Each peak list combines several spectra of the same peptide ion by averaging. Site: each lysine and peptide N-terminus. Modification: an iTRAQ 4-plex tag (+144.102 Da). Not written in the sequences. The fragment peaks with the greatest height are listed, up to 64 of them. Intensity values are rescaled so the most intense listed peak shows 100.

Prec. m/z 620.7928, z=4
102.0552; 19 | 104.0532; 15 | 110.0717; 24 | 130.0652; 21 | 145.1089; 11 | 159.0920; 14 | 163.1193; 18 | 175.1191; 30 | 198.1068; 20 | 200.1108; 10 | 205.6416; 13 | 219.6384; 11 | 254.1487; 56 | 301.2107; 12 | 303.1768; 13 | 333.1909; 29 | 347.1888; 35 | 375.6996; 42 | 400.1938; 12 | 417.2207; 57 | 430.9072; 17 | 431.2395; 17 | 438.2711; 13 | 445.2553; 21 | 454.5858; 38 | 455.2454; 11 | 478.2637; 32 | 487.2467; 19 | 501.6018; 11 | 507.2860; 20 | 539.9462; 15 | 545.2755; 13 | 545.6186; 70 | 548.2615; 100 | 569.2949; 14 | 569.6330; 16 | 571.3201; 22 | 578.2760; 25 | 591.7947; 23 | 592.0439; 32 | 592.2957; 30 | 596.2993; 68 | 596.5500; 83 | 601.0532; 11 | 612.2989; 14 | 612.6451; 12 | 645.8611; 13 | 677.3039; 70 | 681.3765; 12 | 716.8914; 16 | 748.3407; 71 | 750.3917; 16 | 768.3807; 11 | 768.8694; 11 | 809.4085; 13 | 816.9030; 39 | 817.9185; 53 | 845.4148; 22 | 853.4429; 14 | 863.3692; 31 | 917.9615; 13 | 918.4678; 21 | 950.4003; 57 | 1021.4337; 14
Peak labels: y4 (548.26) | prec-H3PO4^4 M+1 (596.55) | y6 (748.34) | y5 (677.30) | prec-H3PO4^4 (596.30) | y3 (417.22) | y8 (950.40) | b3-H3PO4^2 (254.15) | b13-H3PO4^2 (817.92) | b5-H3PO4^2 (375.70) | y14^2 (816.90) | b4-H3PO4^2 (347.19) | y7 (863.37) | y1 (175.12) | b13^3 (578.28) | immonium H (110.07) | y15^2 (845.41) | b15-H3PO4^2 M+1 (918.47) | b3-H3PO4 (507.29) | immonium E (102.06) | b10^3 (487.25) | b11-H3PO4^2 (716.89) | b5-H3PO4 (750.39) | immonium M (104.05) | y9 (1021.43) | b14-H3PO4^2 (853.44) | immonium W (159.09) | b12^2 (809.41) | y2 (303.18) | b15-H3PO4^2 (917.96) | b2 (438.27) | b9-H3PO4^2 (645.86) | y3-NH3 (400.19) | b1 (301.21) | b10-H3PO4^2 (681.38) | b2^2 (219.64) | y13^2 M+1 (768.87) | intact tag (145.11) | y13^2 (768.38)
Best hit: RHS(ph)WGPGKNAASDAEMNQR (confident)
Modified residues: phosphorylation on S3; Formula: C94[13C]6H159N34[15N]2O34PS; Calculated monoisotopic mass: 2479.1420 Da; Cleavages seen: 14 of 18; Protein match: A-kinase anchor protein 13 (Akap13, E9Q394)

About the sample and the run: The specimen is from Mus musculus. Note that fragmentation was by HCD.